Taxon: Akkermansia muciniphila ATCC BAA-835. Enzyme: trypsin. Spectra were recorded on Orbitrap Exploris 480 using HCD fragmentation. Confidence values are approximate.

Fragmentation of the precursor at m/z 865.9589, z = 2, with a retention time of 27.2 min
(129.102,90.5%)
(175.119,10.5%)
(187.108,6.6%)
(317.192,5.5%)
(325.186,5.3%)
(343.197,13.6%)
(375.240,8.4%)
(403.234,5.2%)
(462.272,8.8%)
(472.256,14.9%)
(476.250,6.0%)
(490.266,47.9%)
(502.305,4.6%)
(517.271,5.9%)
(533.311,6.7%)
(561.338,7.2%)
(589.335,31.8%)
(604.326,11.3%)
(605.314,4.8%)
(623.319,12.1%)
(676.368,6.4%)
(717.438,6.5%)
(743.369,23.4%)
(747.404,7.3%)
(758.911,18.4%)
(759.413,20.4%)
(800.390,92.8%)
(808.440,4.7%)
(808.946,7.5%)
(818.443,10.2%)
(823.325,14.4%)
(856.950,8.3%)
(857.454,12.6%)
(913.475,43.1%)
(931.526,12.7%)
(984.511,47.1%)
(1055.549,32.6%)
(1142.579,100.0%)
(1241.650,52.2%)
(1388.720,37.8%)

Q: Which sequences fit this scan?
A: DVKFVSAAIGPEAEAAR, almost certain, 99%

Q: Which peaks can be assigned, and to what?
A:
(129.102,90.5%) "unknown"
(175.119,10.5%) "y1"
(187.108,6.6%) "a2"
(317.192,5.5%) "y3"
(325.186,5.3%) "b3-H2O"
(343.197,13.6%) "b3"
(375.240,8.4%) "int(VKF)"
(403.234,5.2%) "unknown"
(462.272,8.8%) "a4"
(472.256,14.9%) "b4-H2O"
(476.250,6.0%) "unknown"
(490.266,47.9%) "b4"
(502.305,4.6%) "unknown"
(517.271,5.9%) "y5"
(533.311,6.7%) "unknown"
(561.338,7.2%) "a5"
(589.335,31.8%) "b5"
(604.326,11.3%) "unknown"
(605.314,4.8%) "unknown"
(623.319,12.1%) "unknown"
(676.368,6.4%) "b6"
(717.438,6.5%) "unknown"
(743.369,23.4%) "y7"
(747.404,7.3%) "b7"
(758.911,18.4%) "y15 2+"
(759.413,20.4%) "y15 2+ isotope"
(800.390,92.8%) "y8"
(808.440,4.7%) "y16 2+"
(808.946,7.5%) "y16 2+ isotope"
(818.443,10.2%) "b8"
(823.325,14.4%) "unknown"
(856.950,8.3%) "p-H2O 2+"
(857.454,12.6%) "p-H2O 2+ isotope"
(913.475,43.1%) "y9"
(931.526,12.7%) "b9"
(984.511,47.1%) "y10"
(1055.549,32.6%) "y11"
(1142.579,100.0%) "y12"
(1241.650,52.2%) "y13"
(1388.720,37.8%) "y14"

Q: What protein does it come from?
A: Phosphoglycerate kinase (pgk, B2UKW8), residues 87 to 103.